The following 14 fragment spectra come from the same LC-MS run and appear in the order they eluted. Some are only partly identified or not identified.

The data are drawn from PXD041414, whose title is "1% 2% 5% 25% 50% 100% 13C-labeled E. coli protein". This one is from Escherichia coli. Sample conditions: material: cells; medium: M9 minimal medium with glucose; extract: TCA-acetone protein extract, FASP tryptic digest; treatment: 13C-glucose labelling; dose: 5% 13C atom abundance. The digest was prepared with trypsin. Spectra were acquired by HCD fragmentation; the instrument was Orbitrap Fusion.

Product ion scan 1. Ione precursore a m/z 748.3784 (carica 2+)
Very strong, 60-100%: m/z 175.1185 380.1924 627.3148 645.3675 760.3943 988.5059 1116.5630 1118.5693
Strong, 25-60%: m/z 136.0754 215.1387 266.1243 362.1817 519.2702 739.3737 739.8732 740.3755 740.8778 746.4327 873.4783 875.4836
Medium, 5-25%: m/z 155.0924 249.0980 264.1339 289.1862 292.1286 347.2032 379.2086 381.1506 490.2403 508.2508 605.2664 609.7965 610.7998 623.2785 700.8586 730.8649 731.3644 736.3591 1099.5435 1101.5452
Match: EIHQDLN[+0.9840]GQLTAR, 99%
Fragment matches:
175.12 y1
215.14 a2
266.12 internal-HQ
347.20 y3
362.18 b3-H2O
379.21 internal-IHQ
380.19 b3
381.15 internal-HQD
490.24 b4-H2O
508.25 b4
605.27 b5-H2O
623.28 b5
627.31 y11^2
645.37 y6
736.36 b6
739.37 p-H2O^2
739.87 p-H2O^2+i
740.38 p-H2O^2+2i
740.88 p-H2O^2+3i
760.39 y7
873.48 y8
988.51 y9
1099.54 y10-NH3
1116.56 y10

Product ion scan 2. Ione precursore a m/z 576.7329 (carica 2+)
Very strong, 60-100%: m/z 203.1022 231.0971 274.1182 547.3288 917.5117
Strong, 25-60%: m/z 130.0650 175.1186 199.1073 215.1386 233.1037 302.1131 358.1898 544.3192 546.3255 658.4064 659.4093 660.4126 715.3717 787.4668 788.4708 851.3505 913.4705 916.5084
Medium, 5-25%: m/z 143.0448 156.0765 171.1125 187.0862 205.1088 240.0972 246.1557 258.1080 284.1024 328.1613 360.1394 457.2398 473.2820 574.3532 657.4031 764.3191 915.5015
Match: DWSGSYETAH, 75%; else something unlisted, 25%
Fragment matches:
156.08 y1
274.12 a2
284.10 b2-H2O
302.11 b2
328.16 y3
764.32 y7
851.35 y8

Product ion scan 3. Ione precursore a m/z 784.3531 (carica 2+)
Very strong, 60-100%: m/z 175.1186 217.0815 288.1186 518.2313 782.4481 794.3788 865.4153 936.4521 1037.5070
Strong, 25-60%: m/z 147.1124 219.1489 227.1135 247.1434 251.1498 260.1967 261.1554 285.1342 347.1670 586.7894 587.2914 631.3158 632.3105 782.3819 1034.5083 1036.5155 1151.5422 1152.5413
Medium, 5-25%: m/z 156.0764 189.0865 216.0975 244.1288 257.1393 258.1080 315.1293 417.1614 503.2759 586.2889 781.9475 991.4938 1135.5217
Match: TDAQ[+0.9840]NTAAYIGNGDR, 95%; else TDAQN[+0.9840]TAAYIGNGDR, 5%
Too few site-determining ions to place the modification firmly.
Fragment matches (top candidate):
175.12 y1
189.09 a2
216.10 internal-NT
217.08 b2
244.13 internal-TAA
288.12 b3
315.13 internal-AQ[+0.9840]N
347.17 y3
417.16 b4
518.23 y5
631.32 y6
794.38 y7
865.42 y8
936.45 y9
1037.51 y10
1151.54 y11
1152.54 y11+i

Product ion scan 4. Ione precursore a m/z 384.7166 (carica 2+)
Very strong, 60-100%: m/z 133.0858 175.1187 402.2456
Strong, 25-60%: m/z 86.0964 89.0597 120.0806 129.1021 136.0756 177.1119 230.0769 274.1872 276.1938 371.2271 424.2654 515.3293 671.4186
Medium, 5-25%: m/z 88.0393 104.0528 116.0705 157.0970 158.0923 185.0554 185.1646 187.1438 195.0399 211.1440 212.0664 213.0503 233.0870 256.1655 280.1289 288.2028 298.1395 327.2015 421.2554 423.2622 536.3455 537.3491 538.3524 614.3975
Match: KDPHAAK isolated at M+2, 30%; else something unlisted, 70%
Fragment matches:
88.04 imm(D)
129.10 y1-H2O

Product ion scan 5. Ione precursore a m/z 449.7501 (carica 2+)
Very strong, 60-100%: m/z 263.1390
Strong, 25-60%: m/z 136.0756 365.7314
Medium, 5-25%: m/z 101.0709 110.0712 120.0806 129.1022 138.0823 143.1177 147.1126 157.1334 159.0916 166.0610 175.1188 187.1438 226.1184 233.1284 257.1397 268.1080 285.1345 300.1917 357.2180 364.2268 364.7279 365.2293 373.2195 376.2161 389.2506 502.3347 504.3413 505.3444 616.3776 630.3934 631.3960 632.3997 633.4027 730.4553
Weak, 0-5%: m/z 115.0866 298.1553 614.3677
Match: FHWKPLA, 30%; else something unlisted, 70%
Fragment matches:
110.07 imm(H)
120.08 imm(F)
159.09 imm(W)
257.14 a2
285.13 b2
300.19 y3
376.22 y6^2
614.37 y5

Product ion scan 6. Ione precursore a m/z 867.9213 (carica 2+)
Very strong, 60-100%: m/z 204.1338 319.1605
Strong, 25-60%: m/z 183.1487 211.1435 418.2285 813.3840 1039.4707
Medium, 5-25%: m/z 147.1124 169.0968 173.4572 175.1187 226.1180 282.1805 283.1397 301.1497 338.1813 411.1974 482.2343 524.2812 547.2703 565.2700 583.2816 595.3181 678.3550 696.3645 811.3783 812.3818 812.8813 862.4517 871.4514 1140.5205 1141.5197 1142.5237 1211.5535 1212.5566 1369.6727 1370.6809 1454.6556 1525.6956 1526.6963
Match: LPAGGQATPMTYEVN[+0.9840]GK, 99%
Fragment matches:
147.11 y1
169.10 internal-PA
183.15 a2
204.13 y2
211.14 b2
226.12 internal-PAG
282.18 b3
283.14 internal-PAGG
301.15 y3-H2O
319.16 y3
411.20 internal-PAGGQ
418.23 y4
482.23 internal-PAGGQA
524.28 b6
547.27 y5
595.32 b7
678.36 b8-H2O
696.36 b8
811.38 y7
812.38 y7+i
1039.47 y9
1140.52 y10
1141.52 y10+i
1142.52 y10+2i
1211.55 y11
1212.56 y11+i

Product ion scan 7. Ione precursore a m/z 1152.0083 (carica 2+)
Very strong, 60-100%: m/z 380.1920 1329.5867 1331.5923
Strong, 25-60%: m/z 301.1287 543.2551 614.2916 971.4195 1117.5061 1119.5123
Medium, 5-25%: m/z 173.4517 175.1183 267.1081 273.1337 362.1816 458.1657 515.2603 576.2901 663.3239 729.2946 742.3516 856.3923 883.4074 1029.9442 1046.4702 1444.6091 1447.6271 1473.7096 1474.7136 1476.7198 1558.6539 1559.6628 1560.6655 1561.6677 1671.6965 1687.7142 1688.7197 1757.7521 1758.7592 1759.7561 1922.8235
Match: LEHYAQNDPDAYGYSGALC[+57.0215]R isolated at M+3, 99%
Fragment matches:
175.12 y1
267.11 internal-EH
273.13 internal-HY-CO
301.13 internal-HY
362.18 b3-H2O
380.19 b3
515.26 a4
543.26 b4
576.29 y5
614.29 b5
663.32 y6
729.29 b13-NH3^2
742.35 b6
856.39 b7
883.41 y8
971.42 b8
1046.47 y9
1117.51 y10
1329.59 y12
1444.61 y13
1558.65 y14
1559.66 y14+i
1560.67 y14+2i
1561.67 y14+3i
1757.75 y16
1758.76 y16+i
1759.76 y16+2i

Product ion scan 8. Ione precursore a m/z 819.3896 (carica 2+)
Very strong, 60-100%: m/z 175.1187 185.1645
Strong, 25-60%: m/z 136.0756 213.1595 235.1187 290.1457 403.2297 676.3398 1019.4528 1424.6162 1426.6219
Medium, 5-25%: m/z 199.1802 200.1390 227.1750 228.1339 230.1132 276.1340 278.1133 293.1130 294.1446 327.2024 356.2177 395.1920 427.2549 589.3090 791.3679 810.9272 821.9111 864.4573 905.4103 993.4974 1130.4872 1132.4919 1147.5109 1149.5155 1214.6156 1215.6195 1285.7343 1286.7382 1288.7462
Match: IVGGYQNNDSWLDR isolated at M+1, 99%
Fragment matches:
136.08 imm(Y)
175.12 y1
185.16 a2
213.16 b2
278.11 internal-GGY
290.15 y2
327.20 b4
403.23 y3
589.31 y4
676.34 y5
791.37 y6
905.41 y7
1019.45 y8
1130.49 y9-NH3
1147.51 y9
1424.62 y12

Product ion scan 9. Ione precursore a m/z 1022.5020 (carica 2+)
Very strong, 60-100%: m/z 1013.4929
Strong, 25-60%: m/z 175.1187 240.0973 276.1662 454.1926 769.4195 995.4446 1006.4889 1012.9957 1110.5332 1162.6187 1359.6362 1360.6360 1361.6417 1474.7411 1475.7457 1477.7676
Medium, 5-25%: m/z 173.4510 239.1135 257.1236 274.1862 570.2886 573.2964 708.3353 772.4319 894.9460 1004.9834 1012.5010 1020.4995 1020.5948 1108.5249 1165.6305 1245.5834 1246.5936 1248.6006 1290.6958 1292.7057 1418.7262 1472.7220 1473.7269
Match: QQVDVINHLTGEAMTETR isolated at M+2, 99%
Fragment matches:
175.12 y1
239.11 b2-H2O
240.10 b2-NH3
257.12 b2
276.17 y2
454.19 b4-NH3
570.29 b5
708.34 y6
995.44 y9
1012.50 p-H2O^2
1013.00 p-NH3^2
1013.49 p-NH3^2+i
1108.52 y10
1245.58 y11
1246.59 y11+i
1359.64 y12
1360.64 y12+i
1361.64 y12+2i
1472.72 y13
1473.73 y13+i
1474.74 y13+2i
1475.75 y13+3i

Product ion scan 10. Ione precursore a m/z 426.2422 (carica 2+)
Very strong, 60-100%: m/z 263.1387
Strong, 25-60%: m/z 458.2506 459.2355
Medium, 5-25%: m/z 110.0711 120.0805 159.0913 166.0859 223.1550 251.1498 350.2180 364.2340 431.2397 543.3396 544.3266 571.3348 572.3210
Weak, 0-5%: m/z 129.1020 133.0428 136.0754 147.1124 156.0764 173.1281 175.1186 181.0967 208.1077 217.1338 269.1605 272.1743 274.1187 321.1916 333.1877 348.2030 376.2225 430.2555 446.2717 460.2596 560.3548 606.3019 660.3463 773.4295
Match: QPLHIPF, 90%
Fragment matches:
110.07 imm(H)
120.08 imm(F)
166.09 y1
208.11 b2-H2O
223.16 internal-LH-CO
251.15 internal-LH
263.14 y2
321.19 b3-H2O
348.20 internal-PLH
364.23 internal-LHI
376.22 y3
458.25 b4-H2O
459.24 b4-NH3
571.33 b5-H2O
572.32 b5-NH3

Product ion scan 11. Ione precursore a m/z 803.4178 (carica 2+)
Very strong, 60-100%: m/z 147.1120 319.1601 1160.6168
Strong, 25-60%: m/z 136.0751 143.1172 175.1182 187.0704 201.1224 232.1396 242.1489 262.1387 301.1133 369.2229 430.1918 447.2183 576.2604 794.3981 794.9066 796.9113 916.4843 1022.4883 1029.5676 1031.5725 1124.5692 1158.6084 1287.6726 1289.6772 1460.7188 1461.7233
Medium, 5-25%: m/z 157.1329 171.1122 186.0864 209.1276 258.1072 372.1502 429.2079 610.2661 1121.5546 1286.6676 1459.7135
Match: RFGEAIELLEQGDK isolated at M+1, 90%
Fragment matches:
147.11 y1
186.09 internal-QG
187.07 internal-GE
258.11 internal-EQ
262.14 y2
301.11 internal-QGD
319.16 y3
429.21 y4-H2O
430.19 y4-NH3
447.22 y4
576.26 y5
794.40 p-NH3^2
794.91 p-NH3^2+i
916.48 b8
1029.57 b9
1158.61 b10
1286.67 b11
1287.67 b11+i

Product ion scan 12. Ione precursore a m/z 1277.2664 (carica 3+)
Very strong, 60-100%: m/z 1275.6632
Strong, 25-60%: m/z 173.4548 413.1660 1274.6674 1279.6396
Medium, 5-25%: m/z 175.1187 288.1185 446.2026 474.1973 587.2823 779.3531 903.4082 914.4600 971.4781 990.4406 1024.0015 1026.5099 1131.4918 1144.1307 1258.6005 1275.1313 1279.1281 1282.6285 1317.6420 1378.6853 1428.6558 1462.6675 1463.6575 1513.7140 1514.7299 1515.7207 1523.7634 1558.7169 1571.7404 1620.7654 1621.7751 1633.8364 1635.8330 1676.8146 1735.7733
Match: not identified

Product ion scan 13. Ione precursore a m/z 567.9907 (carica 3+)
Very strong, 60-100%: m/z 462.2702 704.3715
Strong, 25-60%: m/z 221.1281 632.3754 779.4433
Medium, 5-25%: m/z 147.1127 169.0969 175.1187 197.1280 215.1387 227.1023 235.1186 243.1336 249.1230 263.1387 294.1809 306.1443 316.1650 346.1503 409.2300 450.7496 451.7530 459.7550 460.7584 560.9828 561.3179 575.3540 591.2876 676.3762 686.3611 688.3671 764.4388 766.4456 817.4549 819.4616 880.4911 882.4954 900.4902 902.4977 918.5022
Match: ASSLKALTTFTGLPHR isolated at M+2, 30%; else something unlisted, 70%
Fragment matches:
175.12 y1
409.23 y3
561.32 b11^2

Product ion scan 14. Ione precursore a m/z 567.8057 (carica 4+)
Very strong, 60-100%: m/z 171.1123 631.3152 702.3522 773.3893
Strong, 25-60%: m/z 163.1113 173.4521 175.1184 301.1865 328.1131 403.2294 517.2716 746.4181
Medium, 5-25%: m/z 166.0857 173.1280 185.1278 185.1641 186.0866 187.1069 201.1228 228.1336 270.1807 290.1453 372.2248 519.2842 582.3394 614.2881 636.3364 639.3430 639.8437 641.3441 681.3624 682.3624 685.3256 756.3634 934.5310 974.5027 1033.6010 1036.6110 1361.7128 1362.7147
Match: GQEM[+15.9949]GRFKLGSTVINLFAPGK isolated at M+2, 85%; else something unlisted, 15%
Fragment matches:
186.09 b2
187.11 y2-NH3
301.19 y3
372.22 y4
519.28 y5
746.42 y7
974.50 b18-H2O^2